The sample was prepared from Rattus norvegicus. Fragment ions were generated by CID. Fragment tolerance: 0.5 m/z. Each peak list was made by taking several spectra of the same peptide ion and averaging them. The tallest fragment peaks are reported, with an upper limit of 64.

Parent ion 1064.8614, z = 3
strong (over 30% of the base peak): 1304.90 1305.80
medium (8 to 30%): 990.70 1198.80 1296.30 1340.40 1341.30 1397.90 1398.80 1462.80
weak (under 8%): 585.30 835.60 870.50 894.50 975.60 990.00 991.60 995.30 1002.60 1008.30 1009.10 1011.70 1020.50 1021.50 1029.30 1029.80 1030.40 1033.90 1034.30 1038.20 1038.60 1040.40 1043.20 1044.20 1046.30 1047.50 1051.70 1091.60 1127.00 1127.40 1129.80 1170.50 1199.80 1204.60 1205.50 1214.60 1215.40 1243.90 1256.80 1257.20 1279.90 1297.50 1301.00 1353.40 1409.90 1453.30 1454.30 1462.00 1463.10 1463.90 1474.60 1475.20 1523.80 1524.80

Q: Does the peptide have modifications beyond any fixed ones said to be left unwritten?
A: No reportable modification.

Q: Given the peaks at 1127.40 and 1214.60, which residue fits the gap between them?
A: The two peaks differ by 87.20; this matches serine (S), residue mass 87.03.

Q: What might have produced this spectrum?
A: GLVEDAPDGSDASPLVHQAELAQQEFLEVK
Match confidence: 99%

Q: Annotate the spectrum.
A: {"585.30": "b6", "990.00": "y17^2", "1020.50": "y8", "1021.50": "y8 iso1", "1051.70": "b21^2", "1091.60": "y9", "1127.40": "b12", "1198.80": "y22^2", "1204.60": "y10", "1205.50": "y10 iso1", "1214.60": "b13", "1304.90": "y24^2", "1340.40": "y25^2", "1397.90": "y26^2", "1409.90": "b27^2"}